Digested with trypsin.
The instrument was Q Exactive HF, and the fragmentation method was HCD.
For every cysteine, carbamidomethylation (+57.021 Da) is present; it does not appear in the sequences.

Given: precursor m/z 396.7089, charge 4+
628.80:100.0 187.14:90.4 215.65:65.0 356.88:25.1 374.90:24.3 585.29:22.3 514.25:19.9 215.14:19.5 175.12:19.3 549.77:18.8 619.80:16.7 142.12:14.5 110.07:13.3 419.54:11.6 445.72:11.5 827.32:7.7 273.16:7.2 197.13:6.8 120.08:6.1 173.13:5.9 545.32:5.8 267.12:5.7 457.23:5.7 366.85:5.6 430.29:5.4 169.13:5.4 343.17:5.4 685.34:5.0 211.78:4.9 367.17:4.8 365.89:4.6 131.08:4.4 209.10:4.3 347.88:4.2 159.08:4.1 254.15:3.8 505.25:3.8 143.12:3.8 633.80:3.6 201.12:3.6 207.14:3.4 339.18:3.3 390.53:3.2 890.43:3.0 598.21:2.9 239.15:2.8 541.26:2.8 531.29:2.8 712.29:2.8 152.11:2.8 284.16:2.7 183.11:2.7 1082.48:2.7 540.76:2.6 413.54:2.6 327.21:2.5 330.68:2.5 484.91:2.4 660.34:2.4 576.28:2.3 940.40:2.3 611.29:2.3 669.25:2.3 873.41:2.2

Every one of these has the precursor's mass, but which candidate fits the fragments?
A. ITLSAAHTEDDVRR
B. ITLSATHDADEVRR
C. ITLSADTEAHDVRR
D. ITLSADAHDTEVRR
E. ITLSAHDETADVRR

A, namely ITLSAAHTEDDVRR. b and y ion matches: 20 for A, 12 for B, 14 for C, 12 for D and 14 for E.

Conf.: 0.99
Peak identities: y11²⁺ = 628.80, a2 = 187.14, y3²⁺ = 215.65, y10²⁺ = 585.29, y8²⁺ = 514.25, b2 = 215.14, y1 = 175.12, y9²⁺ = 549.77, y11-H2O²⁺ = 619.80, imm(H) = 110.07, y11³⁺ = 419.54, y7²⁺ = 445.72, y4²⁺ = 273.16, b2-H2O = 197.13, internal LS-CO = 173.13, y4 = 545.32, y12³⁺ = 457.23, y9³⁺ = 366.85, y3 = 430.29, y8³⁺ = 343.17, y12²⁺ = 685.34, internal SAAH = 367.17, internal SA-CO = 131.08, internal AH = 209.10, internal SA = 159.08, y8-H2O²⁺ = 505.25, internal LS = 201.12, y3-NH3²⁺ = 207.14, y10³⁺ = 390.53, y7 = 890.43, y9-NH3²⁺ = 541.26, internal LS-H2O = 183.11, y9-H2O²⁺ = 540.76, y5²⁺ = 330.68, y5 = 660.34, y10-H2O²⁺ = 576.28, y7-NH3 = 873.41